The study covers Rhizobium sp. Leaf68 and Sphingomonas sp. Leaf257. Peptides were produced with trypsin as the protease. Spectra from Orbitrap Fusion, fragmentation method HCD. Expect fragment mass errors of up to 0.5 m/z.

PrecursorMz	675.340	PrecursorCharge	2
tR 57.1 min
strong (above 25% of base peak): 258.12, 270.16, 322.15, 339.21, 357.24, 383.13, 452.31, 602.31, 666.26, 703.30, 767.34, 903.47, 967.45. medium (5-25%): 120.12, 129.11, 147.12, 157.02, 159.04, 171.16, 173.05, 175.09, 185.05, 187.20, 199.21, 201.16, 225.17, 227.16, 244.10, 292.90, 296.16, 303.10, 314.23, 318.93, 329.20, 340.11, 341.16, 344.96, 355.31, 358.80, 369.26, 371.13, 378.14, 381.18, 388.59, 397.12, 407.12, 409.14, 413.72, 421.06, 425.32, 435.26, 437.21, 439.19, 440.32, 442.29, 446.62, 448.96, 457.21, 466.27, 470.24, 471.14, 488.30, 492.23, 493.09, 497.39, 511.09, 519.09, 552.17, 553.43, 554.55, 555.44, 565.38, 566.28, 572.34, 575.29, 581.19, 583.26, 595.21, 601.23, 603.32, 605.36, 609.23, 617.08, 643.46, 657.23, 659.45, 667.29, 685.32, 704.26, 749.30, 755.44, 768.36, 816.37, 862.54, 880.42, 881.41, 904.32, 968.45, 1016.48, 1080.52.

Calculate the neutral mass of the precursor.
From (m/z − 1.00728) × 2 we get 1348.665 Da.

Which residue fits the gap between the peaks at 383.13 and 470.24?
The gap equals 87.11 and corresponds to serine (S), which has a residue mass of 87.03.

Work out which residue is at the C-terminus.
The residue is arginine (R).

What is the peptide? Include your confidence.
GVIISITGGDDM[Oxidation]R
Certainty: firm, 99%

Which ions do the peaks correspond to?
175.09 y1; 322.15 y2; 437.21 y3; 552.17 y4; 609.23 y5; 666.26 y6; 767.34 y7; 880.42 y8; 967.45 y9; 1080.52 y10; 157.02 b2; 270.16 b3; 383.13 b4; 470.24 b5; 749.30 y7-H2O; 452.31 b5-H2O; 565.38 b6-H2O; 129.11 a2; 355.31 a4; 442.29 a5; 667.29 y6 isotope; 768.36 y7 isotope; 881.41 y8 isotope; 968.45 y9 isotope

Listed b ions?
b2, b3, b4 and b5.

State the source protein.
Cell division protein FtsZ (ftsZ, A0A7Y7UPH8, Sphingomonas sanguinis), residues 263 to 275; number of other genes with the same peptide: 1.

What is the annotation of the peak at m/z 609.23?
That's y5 at m/z 609.23, in other words the last 5 residues (GDDMR), charge 1+.

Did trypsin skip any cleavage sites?
No site was missed.